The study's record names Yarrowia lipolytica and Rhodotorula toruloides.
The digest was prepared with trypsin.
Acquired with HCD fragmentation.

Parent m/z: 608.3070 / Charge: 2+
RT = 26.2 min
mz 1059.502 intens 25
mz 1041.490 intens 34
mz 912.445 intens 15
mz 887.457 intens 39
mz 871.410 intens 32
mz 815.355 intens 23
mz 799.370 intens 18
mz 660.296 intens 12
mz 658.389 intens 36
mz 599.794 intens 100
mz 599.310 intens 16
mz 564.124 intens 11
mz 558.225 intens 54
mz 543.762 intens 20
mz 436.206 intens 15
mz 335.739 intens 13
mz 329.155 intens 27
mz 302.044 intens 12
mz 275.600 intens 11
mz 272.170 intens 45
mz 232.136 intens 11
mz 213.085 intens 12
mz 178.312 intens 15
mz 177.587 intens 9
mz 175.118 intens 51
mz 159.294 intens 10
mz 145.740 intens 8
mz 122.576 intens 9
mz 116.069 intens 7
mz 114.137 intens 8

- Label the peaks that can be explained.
  m/z 175.118: y1 +R
m/z 658.389: y5
m/z 887.457: y7 +ND
m/z 1059.502: y9 +GD
m/z 329.155: b3 +RGD
m/z 558.225: b5 +ND
m/z 799.370: b7 +LQ
m/z 912.445: b8 +L
m/z 1041.490: b9 +E
m/z 599.310: p-H2O^2
m/z 599.794: p-NH3^2

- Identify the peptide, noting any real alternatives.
  RGDNDLQLER - 99%

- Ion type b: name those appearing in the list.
  b3, b5, b7, b8 and b9.

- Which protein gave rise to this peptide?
  Tubulin beta chain (AAT19DRAFT_12261, A0A2T0AFR5, Rhodotorula toruloides), residues 37 to 46; it is shared, with other genes numbering 3.